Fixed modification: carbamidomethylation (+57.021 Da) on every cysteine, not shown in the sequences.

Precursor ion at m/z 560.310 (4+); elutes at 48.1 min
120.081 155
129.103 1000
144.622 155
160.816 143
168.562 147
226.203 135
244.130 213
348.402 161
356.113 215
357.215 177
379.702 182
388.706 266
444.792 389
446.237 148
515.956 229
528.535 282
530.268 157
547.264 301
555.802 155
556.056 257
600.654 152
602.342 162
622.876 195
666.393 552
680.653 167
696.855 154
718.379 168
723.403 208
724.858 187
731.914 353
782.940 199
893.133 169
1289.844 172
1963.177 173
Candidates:
#1 DRFQKTMSQLDKTSRRLK (0.90)
Mods: none | Formula: C94H164N32O29S | Bond coverage: 5 of 17 | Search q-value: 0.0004 | From protein: Uncharacterized protein LOC113508955 (LOC113508955, A0A7E5X420) | Taxon: Trichoplusia ni
Interpreted peaks: y1-H2O = 129.103 | y11^2 = 666.393 | y7^2 = 444.792 | y12^2 = 731.914 | b4 = 547.264 | b6^2 = 388.706 | prec-NH3^4 = 556.056 | y12-NH3^2 = 723.403 | y10^2 = 622.876 | b6-H2O^2 = 379.702 | LDK internal = 357.215 | imm F = 120.081 | prec-H2O^4 = 555.802

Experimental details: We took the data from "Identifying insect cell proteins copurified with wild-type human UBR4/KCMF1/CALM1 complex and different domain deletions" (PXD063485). Taxon: Trichoplusia ni. Recorded for this sample: strain: High Five cells; material: purified recombinant human UBR4/KCMF1/CALM1 complex with copurified insect proteins; extract: HisTrap affinity and size-exclusion purification. Digestion: Asp-N. Fragment spectra were generated by HCD and measured on Orbitrap Exploris 480.